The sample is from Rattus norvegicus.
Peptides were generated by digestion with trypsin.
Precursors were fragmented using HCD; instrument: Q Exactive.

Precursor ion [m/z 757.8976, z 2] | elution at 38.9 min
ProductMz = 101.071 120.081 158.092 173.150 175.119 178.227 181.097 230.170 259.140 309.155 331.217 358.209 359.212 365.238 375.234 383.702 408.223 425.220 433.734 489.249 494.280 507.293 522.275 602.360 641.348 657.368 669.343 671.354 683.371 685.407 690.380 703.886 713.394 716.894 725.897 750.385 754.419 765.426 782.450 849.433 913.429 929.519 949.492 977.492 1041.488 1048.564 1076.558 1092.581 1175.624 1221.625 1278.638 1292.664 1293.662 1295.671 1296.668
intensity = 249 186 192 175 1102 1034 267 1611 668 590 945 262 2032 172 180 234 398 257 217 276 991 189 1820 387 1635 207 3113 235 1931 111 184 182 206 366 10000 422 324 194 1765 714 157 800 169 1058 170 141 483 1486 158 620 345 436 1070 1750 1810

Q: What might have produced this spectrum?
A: [TMT6plex]-EYFPM[Oxidation]QVVTR (confident)

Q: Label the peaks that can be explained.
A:
ion	m/z
imm Q	101.07
imm F	120.08
y1-NH3	158.09
y1	175.12
intact tag	230.17
y2-NH3	259.14
a1	331.22
y3-NH3	358.21
b1	359.21
y3	375.23
a2	494.28
b2	522.28
y5	602.36
a3	641.35
b3	669.34
parent-CH4SO(2+)	725.90
y7-CH4SO	782.45
b5-CH4SO	849.43
b5	913.43
y8-CH4SO	929.52
b6-CH4SO	977.49
b6	1041.49
b7-CH4SO	1076.56
y9-CH4SO	1092.58
b8-CH4SO	1175.62
b8-H2O	1221.63

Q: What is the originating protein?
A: Thimet oligopeptidase (Thop1, P24155), residues 358 to 367.